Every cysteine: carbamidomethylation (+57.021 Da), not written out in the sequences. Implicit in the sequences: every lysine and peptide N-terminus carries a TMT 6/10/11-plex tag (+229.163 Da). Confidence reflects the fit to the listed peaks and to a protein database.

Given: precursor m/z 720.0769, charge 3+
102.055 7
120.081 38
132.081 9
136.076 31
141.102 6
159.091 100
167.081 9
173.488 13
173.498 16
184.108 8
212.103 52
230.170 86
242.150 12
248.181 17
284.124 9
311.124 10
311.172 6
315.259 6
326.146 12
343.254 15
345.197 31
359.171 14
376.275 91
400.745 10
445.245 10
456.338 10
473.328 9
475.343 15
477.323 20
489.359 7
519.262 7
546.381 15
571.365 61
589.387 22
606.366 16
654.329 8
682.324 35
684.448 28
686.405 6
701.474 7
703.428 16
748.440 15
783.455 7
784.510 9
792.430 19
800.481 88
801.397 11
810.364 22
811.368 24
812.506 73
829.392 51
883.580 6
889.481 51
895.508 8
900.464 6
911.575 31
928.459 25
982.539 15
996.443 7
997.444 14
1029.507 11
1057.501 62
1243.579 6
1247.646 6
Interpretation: LLDIQVPNFPADETK
Confidence: 99%
Competing matches: n/a
PTMs: only the fixed ones
Calculated monoisotopic mass: 2157.2087 Da
Backbone bonds with an ion: 11 of 14
Observed mass: 2157.209 Da
Assignments:
y1	376.28
y2	477.32
y3	606.37
y5	792.43
y6	889.48
y6++	445.25
y9	1247.65
b1	343.25
b2	456.34
b3	571.37
b4	684.45
b5	812.51
b6	911.58
a1	315.26
a5	784.51
a6	883.58
internal-PAD	284.12
internal-VPN	311.17
internal-PNF	359.17
Imm-E	102.06
Imm-F	120.08
cleaved tag	230.17

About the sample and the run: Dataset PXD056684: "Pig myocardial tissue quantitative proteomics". Sample origin: Sus scrofa domesticus. The protease used was trypsin. The instrument was Orbitrap Fusion, and the fragmentation method was HCD.